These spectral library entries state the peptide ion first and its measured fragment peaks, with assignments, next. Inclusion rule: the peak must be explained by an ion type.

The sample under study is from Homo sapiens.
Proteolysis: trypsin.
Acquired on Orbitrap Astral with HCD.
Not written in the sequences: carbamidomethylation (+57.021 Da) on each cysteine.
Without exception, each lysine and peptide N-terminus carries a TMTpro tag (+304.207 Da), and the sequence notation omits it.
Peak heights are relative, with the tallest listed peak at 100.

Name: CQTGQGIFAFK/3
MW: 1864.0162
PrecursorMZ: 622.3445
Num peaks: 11
120.080 97 imm(F)
305.213 42 cleaved tag
451.321 100 y1
465.242 20 b1
593.306 29 b2
598.385 47 y2
669.427 53 y3
694.351 23 b3
816.492 29 y4
879.434 20 b5
936.446 42 b6
Est. probability: 99%

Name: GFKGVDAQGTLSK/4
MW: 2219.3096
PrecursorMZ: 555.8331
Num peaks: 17
187.071 7 int(DA)
305.215 9 cleaved tag
362.236 10 b1
451.321 32 y1
471.308 14 b3^2
499.817 46 b4^2
509.309 5 b2
538.350 100 y2
549.353 35 b5^2
606.862 57 b6^2
642.379 32 b7^2
651.435 11 y3
706.411 14 b8^2
734.919 14 b9^2
776.444 14 b10-H2O^2
776.942 17 b10-NH3^2
791.490 6 y5-H2O
Est. probability: 99%